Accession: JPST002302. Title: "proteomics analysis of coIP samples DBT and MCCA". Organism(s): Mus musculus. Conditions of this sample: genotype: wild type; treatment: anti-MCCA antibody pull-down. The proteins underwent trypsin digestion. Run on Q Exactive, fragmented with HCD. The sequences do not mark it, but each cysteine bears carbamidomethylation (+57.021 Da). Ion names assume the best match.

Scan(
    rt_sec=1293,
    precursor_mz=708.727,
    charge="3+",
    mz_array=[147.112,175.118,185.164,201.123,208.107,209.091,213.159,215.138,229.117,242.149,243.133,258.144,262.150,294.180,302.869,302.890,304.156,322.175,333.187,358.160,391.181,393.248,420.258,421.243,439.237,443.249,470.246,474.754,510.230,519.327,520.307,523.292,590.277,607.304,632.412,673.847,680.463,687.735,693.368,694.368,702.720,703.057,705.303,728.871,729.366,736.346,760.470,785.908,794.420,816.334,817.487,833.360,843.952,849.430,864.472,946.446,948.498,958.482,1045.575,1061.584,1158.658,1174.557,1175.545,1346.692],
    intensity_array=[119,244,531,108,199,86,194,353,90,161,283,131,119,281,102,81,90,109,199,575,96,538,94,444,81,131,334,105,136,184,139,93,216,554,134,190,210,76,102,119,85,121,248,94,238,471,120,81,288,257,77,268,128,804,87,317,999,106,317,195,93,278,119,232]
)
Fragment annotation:
175.118,y1 +R
262.150,y2 +S
333.187,y3 +A
470.246,y4 +H
607.304,y5 +H
304.156,y5(2+)
736.346,y6 +E
849.430,y7 +L
948.498,y8 +V
474.754,y8(2+)
1061.584,y9 +I
1346.692,y12 +GNN
673.847,y12(2+)
794.420,y14(2+) +LQ
843.952,y15(2+) +V
590.277,y5-17
728.871,y13-18(2+)
729.366,y13-17(2+)
785.908,y14-17(2+)
208.107,b2-18
209.091,b2-17
322.175,b3-17
420.258,b4-18
421.243,b4-17
519.327,b5-18
520.307,b5-17
632.412,b6-18
760.470,b7-18
817.487,b8-18
1045.575,b10-18
1158.658,b11-18
702.720,parent-18(3+)
185.164,int LV-28
213.159,int LV
215.138,int LE-28
242.149,int LQ
243.133,int LE
703.057,parent-18(3+)+i
Likeliest peptide: QPLVVLQGNNIVLEHHASR
Match probability: 99%
Modifications: none | Explained intensity: 66% | Backbone bonds with an ion: 12 of 18 | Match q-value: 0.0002 | Protein's organism: Mus musculus | Measured neutral mass: 2123.159 Da